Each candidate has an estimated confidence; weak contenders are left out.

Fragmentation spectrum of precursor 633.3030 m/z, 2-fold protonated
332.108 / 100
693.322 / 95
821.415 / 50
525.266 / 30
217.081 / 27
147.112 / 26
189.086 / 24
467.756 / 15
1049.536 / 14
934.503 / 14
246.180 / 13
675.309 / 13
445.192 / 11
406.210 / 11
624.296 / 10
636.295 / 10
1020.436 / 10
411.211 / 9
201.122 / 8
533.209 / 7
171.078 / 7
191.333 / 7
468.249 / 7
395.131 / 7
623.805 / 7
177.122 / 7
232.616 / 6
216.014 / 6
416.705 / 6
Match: SEDLKGTEC[+57.0215]VK
Est. probability: 99%
Runners-up: none in contention
Precursor error: -4.3 ppm; Backbone bonds with an ion: 8 of 10; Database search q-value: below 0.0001; Source protein: Zinc finger RNA-binding protein (Zfr, A0A9J7JD48); Precursor neutral mass: 1264.591 Da; Order not shown by the fragments: S1-E2, T7-E8
Fragment annotation:
* 147.11 = y1
* 189.09 = a2
* 217.08 = b2
* 246.18 = y2
* 332.11 = b3
* 406.21 = y3
* 411.21 = y7(2+)
* 445.19 = b4
* 467.76 = y8(2+)
* 525.27 = y9(2+)
* 624.30 = precursor-18(2+)
* 636.30 = y5
* 675.31 = y6-18
* 693.32 = y6
* 821.42 = y7
* 934.50 = y8
* 1020.44 = b9
* 1049.54 = y9

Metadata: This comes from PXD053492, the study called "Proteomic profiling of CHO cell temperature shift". Sampled organism(s): Cricetulus griseus. The sample: strain: CHO-K1 (monoclonal antibody producing); material: cells; medium: SFM-II; treatment: temperature shift to 31 °C. Proteolytic enzyme: trypsin. For these measurements the instrument was Orbitrap Eclipse and fragmentation was done by HCD.